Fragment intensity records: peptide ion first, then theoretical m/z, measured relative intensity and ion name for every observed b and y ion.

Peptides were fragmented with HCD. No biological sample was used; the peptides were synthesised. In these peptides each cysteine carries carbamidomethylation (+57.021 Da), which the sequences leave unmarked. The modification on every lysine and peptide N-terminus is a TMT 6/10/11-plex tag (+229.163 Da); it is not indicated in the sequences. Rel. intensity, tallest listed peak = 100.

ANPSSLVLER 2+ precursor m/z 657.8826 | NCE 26
productMz:175.119 i:100 label:y1
productMz:301.207 i:56 label:b1
productMz:304.162 i:5 label:y2
productMz:415.250 i:74 label:b2
productMz:417.246 i:7 label:y3
productMz:512.303 i:4 label:b3
productMz:516.314 i:5 label:y4
productMz:599.335 i:6 label:b4
productMz:629.398 i:4 label:y5
productMz:686.367 i:13 label:b5
productMz:716.430 i:5 label:y6
productMz:799.451 i:32 label:b6
productMz:803.462 i:5 label:y7
productMz:898.520 i:49 label:b7
productMz:900.515 i:67 label:y8
productMz:1011.604 i:26 label:b8
productMz:1014.558 i:50 label:y9
productMz:1140.646 i:65 label:b9

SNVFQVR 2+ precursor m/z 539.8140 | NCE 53
productMz:175.119 i:51 label:y1
productMz:274.187 i:7 label:y2
productMz:317.202 i:30 label:b1
productMz:402.246 i:4 label:y3
productMz:431.245 i:100 label:b2
productMz:530.314 i:35 label:b3
productMz:549.314 i:3 label:y4
productMz:648.383 i:1 label:y5
productMz:677.382 i:5 label:b4

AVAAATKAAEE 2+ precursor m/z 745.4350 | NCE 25
productMz:301.207 i:37 label:b1
productMz:400.276 i:43 label:b2
productMz:419.177 i:2 label:y4
productMz:471.313 i:25 label:b3
productMz:536.350 i:35 label:b7++
productMz:542.350 i:19 label:b4
productMz:571.869 i:44 label:b8++
productMz:607.387 i:60 label:b9++
productMz:613.387 i:15 label:b5
productMz:671.908 i:100 label:b10++
productMz:714.435 i:7 label:b6
productMz:776.435 i:7 label:y5
productMz:877.483 i:9 label:y6
productMz:948.520 i:7 label:y7
productMz:1019.557 i:10 label:y8
productMz:1090.594 i:12 label:y9
productMz:1189.663 i:7 label:y10

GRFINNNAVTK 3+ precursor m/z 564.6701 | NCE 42
productMz:222.150 i:21 label:b2++
productMz:287.192 i:2 label:b1
productMz:295.684 i:5 label:b3++
productMz:352.226 i:2 label:b4++
productMz:376.276 i:43 label:y1
productMz:409.248 i:10 label:b5++
productMz:443.293 i:4 label:b2
productMz:466.269 i:22 label:b6++
productMz:477.323 i:100 label:y2
productMz:523.291 i:62 label:b7++
productMz:558.809 i:34 label:b8++
productMz:576.392 i:36 label:y3
productMz:590.361 i:2 label:b3
productMz:608.343 i:9 label:b9++
productMz:647.429 i:17 label:y4
productMz:658.867 i:2 label:b10++
productMz:703.445 i:3 label:b4
productMz:761.472 i:6 label:y5
productMz:817.488 i:4 label:b5
productMz:875.515 i:2 label:y6
productMz:931.531 i:5 label:b6
productMz:989.558 i:2 label:y7
productMz:1045.574 i:5 label:b7
productMz:1116.611 i:5 label:b8
productMz:1215.680 i:2 label:b9

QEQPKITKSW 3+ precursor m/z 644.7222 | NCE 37
productMz:205.097 i:6 label:y1
productMz:358.229 i:54 label:b1
productMz:487.271 i:100 label:b2
productMz:535.324 i:53 label:b5++
productMz:591.866 i:28 label:b6++
productMz:610.892 i:5 label:y6++
productMz:615.330 i:100 label:b3
productMz:642.390 i:23 label:b7++
productMz:649.387 i:29 label:y3
productMz:659.418 i:95 label:y7++
productMz:723.448 i:26 label:y8++
productMz:750.435 i:74 label:y4
productMz:787.969 i:45 label:y9++
productMz:863.519 i:38 label:y5
productMz:864.535 i:10 label:b9++
productMz:1069.641 i:6 label:b5
productMz:1182.725 i:5 label:b6

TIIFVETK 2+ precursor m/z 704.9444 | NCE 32
productMz:331.218 i:2 label:b1
productMz:376.276 i:3 label:y1
productMz:444.302 i:2 label:b2
productMz:477.323 i:1 label:y2
productMz:557.386 i:2 label:b3
productMz:606.366 i:2 label:y3
productMz:704.454 i:2 label:b4
productMz:705.434 i:100 label:y4
productMz:852.503 i:2 label:y5
productMz:965.587 i:1 label:y6

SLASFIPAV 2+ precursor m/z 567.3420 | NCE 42
productMz:118.086 i:2 label:y1
productMz:189.123 i:13 label:y2
productMz:286.176 i:46 label:y3
productMz:317.202 i:15 label:b1
productMz:430.286 i:21 label:b2
productMz:501.323 i:36 label:b3
productMz:588.355 i:100 label:b4
productMz:735.424 i:48 label:b5
productMz:848.508 i:7 label:b6

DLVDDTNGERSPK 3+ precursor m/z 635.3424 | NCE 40
productMz:237.168 i:13 label:y2++
productMz:280.684 i:2 label:y3++
productMz:345.197 i:79 label:b1
productMz:358.734 i:20 label:y4++
productMz:376.276 i:41 label:y1
productMz:423.256 i:3 label:y5++
productMz:451.766 i:9 label:y6++
productMz:458.281 i:53 label:b2
productMz:473.328 i:91 label:y2
productMz:508.788 i:7 label:y7++
productMz:557.350 i:41 label:b3
productMz:559.312 i:100 label:y8++
productMz:560.361 i:40 label:y3
productMz:616.825 i:48 label:y9++
productMz:672.377 i:65 label:b4
productMz:672.833 i:14 label:b10++
productMz:674.339 i:11 label:y10++
productMz:716.349 i:4 label:b11++
productMz:716.462 i:3 label:y4
productMz:723.873 i:12 label:y11++
productMz:764.876 i:2 label:b12++
productMz:780.415 i:29 label:y12++
productMz:787.404 i:90 label:b5
productMz:888.451 i:19 label:b6
productMz:902.526 i:2 label:y6
productMz:1002.494 i:9 label:b7
productMz:1016.569 i:2 label:y7
productMz:1059.516 i:11 label:b8
productMz:1117.616 i:4 label:y8
productMz:1188.558 i:10 label:b9
productMz:1232.643 i:3 label:y9
productMz:1347.670 i:6 label:y10
productMz:1446.739 i:2 label:y11

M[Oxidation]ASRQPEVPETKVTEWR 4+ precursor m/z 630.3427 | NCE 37
productMz:175.119 i:34 label:y1
productMz:346.192 i:10 label:b4++
productMz:361.198 i:100 label:y2
productMz:523.269 i:10 label:b7++
productMz:572.803 i:3 label:b8++
productMz:574.835 i:21 label:y7++
productMz:591.289 i:7 label:y4
productMz:610.338 i:21 label:b12+++
productMz:639.356 i:3 label:y8++
productMz:662.032 i:7 label:y14+++
productMz:687.883 i:66 label:y9++
productMz:690.357 i:7 label:y5
productMz:691.043 i:7 label:y15+++
productMz:691.376 i:10 label:b4
productMz:714.722 i:38 label:y16+++
productMz:720.057 i:14 label:b15+++
productMz:737.417 i:21 label:y10++
productMz:801.938 i:7 label:y11++
productMz:850.464 i:28 label:y12++
productMz:1071.579 i:7 label:y16++
productMz:1374.758 i:3 label:y9

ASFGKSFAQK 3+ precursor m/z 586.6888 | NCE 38
productMz:301.207 i:45 label:b1
productMz:376.276 i:100 label:y1
productMz:388.239 i:24 label:b2
productMz:475.297 i:23 label:b5++
productMz:504.334 i:37 label:y2
productMz:518.813 i:24 label:b6++
productMz:535.308 i:13 label:b3
productMz:575.371 i:44 label:y3
productMz:583.869 i:9 label:y6++
productMz:592.347 i:34 label:b7++
productMz:612.379 i:26 label:y7++
productMz:627.866 i:25 label:b8++
productMz:685.913 i:25 label:y8++
productMz:691.895 i:31 label:b9++
productMz:722.440 i:22 label:y4
productMz:729.429 i:53 label:y9++
productMz:809.472 i:28 label:y5

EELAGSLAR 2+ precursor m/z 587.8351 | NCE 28
productMz:175.119 i:100 label:y1
productMz:246.156 i:6 label:y2
productMz:359.213 i:36 label:b1
productMz:446.272 i:6 label:y4
productMz:488.255 i:47 label:b2
productMz:503.294 i:10 label:y5
productMz:574.331 i:29 label:y6
productMz:601.339 i:26 label:b3
productMz:672.377 i:18 label:b4
productMz:687.415 i:39 label:y7
productMz:729.398 i:16 label:b5
productMz:816.430 i:69 label:b6
productMz:929.514 i:36 label:b7
productMz:1000.551 i:47 label:b8